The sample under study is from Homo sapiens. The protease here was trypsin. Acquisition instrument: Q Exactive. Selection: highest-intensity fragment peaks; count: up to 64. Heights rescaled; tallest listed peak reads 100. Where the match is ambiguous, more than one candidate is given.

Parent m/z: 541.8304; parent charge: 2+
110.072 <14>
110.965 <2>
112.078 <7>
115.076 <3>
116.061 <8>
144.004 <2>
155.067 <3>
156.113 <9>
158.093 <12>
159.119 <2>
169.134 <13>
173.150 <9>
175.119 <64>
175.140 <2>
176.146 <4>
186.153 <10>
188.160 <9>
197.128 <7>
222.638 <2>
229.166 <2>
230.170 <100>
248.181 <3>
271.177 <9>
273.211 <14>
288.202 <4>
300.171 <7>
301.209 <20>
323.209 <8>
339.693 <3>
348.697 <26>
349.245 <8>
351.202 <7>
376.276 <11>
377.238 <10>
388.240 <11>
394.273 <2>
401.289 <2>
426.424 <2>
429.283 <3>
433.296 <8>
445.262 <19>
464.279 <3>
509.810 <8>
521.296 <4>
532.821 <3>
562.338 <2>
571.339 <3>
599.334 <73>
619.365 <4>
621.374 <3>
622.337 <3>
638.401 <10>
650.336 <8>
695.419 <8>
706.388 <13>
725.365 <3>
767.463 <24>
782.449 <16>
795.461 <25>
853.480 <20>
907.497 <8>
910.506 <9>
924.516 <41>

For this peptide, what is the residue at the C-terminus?
Arginine (R).

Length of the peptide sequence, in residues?
It has 9 residues.

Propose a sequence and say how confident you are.
(tmt)-ASGPGPVIR - near certain, 99%

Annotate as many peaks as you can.
y1 (175.119); y2 (288.202); y5²⁺ (271.177); y6 (638.401); y7 (695.419); y8 (782.449); b1 (301.209); b2 (388.240); b3 (445.262); b5 (599.334); b7 (795.461); y1-NH3 (158.093); y6-NH3 (621.374); a1 (273.211); a5 (571.339); a7 (767.463); parent-H2O²⁺ (532.821); internal PGPV (351.202); tag ion (230.170)